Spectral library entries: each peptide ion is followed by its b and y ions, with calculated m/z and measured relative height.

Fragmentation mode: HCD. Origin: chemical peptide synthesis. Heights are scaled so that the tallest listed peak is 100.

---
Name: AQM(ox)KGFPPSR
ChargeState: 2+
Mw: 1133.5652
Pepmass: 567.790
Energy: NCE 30
mz: [175.1190, 200.1030, 347.1384, 456.2565, 468.2420, 603.3250, 660.3464, 679.3232, 788.4413, 935.4767]
ab: [18, 35, 9, 100, 52, 10, 100, 19, 41, 12]
annotation: ["y1", "b2", "b3", "y4", "y8 2+", "y5", "y6", "b6", "y7", "y8"]

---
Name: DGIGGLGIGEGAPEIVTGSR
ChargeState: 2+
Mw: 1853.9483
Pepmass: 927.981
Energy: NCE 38
mz: [173.0557, 175.1190, 262.1510, 286.1397, 319.1725, 343.1612, 400.1827, 420.2201, 513.2667, 519.2885, 570.2882, 632.3726, 761.4152, 858.4680, 929.5051, 986.5266, 1115.5691, 1172.5906, 1285.6747, 1342.6962, 1455.7802, 1512.8016, 1569.8231]
ab: [3, 21, 2, 10, 14, 14, 16, 29, 3, 23, 8, 26, 3, 83, 14, 62, 17, 100, 14, 34, 2, 2, 3]
annotation: ["b2", "y1", "y2", "b3", "y3", "b4", "b5", "y4", "b6", "y5", "b7", "y6", "y7", "y8", "y9", "y10", "y11", "y12", "y13", "y14", "y15", "y16", "y17"]

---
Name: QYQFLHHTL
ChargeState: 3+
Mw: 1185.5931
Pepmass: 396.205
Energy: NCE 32
mz: [132.1019, 233.1496, 254.1373, 292.1292, 310.6794, 370.2085, 384.2136, 420.1878, 477.7327, 507.2674, 528.2565, 620.3515, 767.4199]
ab: [49, 44, 18, 36, 17, 100, 9, 12, 3, 80, 5, 15, 11]
annotation: ["y1", "y2", "y4 2+", "b2", "y5 2+", "y3", "y6 2+", "b3", "b7 2+", "y4", "b8 2+", "y5", "y6"]

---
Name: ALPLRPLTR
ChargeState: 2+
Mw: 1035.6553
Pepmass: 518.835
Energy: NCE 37
mz: [175.1190, 185.1284, 276.1666, 282.1812, 426.7743, 483.3164, 486.3035, 551.3664, 852.5414, 862.5509]
ab: [85, 19, 5, 6, 100, 11, 68, 11, 10, 8]
annotation: ["y1", "b2", "y2", "b3", "y7 2+", "y8 2+", "y4", "b5", "y7", "b8"]